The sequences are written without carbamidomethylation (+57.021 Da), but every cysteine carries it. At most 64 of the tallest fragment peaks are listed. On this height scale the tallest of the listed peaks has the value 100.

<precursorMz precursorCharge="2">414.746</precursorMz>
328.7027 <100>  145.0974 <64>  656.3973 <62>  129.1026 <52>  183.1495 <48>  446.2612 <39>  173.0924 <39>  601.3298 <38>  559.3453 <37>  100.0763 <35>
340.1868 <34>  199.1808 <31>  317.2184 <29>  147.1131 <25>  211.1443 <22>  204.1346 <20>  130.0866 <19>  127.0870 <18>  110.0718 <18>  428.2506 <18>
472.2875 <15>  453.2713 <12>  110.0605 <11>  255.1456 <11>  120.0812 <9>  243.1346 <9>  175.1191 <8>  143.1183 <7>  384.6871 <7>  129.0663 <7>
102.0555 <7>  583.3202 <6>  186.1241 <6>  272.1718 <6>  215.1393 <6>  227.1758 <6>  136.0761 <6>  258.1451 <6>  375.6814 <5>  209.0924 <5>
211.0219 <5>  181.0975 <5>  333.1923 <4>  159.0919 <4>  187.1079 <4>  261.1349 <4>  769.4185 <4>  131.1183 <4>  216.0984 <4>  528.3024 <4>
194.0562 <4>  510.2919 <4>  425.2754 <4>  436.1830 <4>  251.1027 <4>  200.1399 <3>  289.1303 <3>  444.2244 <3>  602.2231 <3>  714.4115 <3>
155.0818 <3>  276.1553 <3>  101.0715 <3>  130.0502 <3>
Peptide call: ATPIELGK
Posterior probability: 99%
Modifications: none | Monoisotopic mass: 827.4753 Da | Explained intensity: 66% | Bond coverage: 6 of 7 | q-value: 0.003 | From protein: Malate dehydrogenase (LOC116287870, A0A6P8H4G2) | Neutral mass: 827.477 Da | Cleavage: one end was not made by the enzyme
Peak identities: y1 (147.1131), y2 (204.1346), y3 (317.2184), y4 (446.2612), y5 (559.3453), y6 (656.3973), y6^2 (328.7027), b2 (173.0924), y1-H2O (129.1026), y1-NH3 (130.0866), y2-H2O (186.1241), y2-NH3 (187.1079), y4-H2O (428.2506), b2-H2O (155.0818), a2 (145.0974), internal PI-CO (183.1495), internal PI (211.1443), internal IE-CO (215.1393), internal IE (243.1346), internal PIE (340.1868), internal PIEL (453.2713), internal PIELG (510.2919), immonium E (102.0555)

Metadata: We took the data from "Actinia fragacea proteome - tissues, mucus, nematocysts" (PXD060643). Organism of origin: Actinia fragacea. Proteolytic enzyme: trypsin. How were the spectra acquired? On Q Exactive HF, using HCD.